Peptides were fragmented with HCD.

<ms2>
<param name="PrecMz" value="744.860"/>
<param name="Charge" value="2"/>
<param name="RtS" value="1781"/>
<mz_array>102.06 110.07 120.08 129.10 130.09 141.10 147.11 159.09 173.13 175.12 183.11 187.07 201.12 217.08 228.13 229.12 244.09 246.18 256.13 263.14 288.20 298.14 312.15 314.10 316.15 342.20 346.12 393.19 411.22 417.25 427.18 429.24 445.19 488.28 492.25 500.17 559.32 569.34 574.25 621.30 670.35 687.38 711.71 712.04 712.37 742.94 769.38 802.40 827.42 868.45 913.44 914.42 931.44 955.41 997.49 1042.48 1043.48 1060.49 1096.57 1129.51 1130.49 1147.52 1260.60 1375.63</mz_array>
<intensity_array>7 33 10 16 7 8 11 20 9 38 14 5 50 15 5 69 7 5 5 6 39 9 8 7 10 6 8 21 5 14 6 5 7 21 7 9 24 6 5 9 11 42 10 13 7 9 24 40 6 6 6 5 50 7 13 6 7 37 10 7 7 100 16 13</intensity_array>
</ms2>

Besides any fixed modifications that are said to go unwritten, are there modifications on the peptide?
No modifications to list.

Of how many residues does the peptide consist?
It contains 13 residues.

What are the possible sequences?
IDISEEDQAAELR (almost certain)

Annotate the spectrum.
102.06 E immonium
175.12 y1
201.12 a2
217.08 int SE
229.12 b2
244.09 int DQ
288.20 y2
298.14 int DIS-H2O
316.15 int DIS
342.20 b3
346.12 int SEE
411.22 b4-H2O
417.25 y3
429.24 b4
445.19 int DISE
488.28 y4
559.32 y5
670.35 y6-NH3
687.38 y6
802.40 y7
913.44 y8-H2O
914.42 y8-NH3
931.44 y8
1042.48 y9-H2O
1043.48 y9-H2O 13C
1060.49 y9
1129.51 y10-H2O
1130.49 y10-NH3
1147.52 y10
1260.60 y11
1375.63 y12

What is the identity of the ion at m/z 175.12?
The signal at m/z 175.12 corresponds to y1, namely the last residue (R), charge 1+.

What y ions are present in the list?
y1, y2, y3, y4, y5, y6, y7, y8, y9, y10, y11 and y12.

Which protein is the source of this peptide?
Eukaryotic translation initiation factor 3 subunit M (EIF3M, Q7L2H7), residues 7 to 19.

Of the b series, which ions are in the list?
b2, b3 and b4.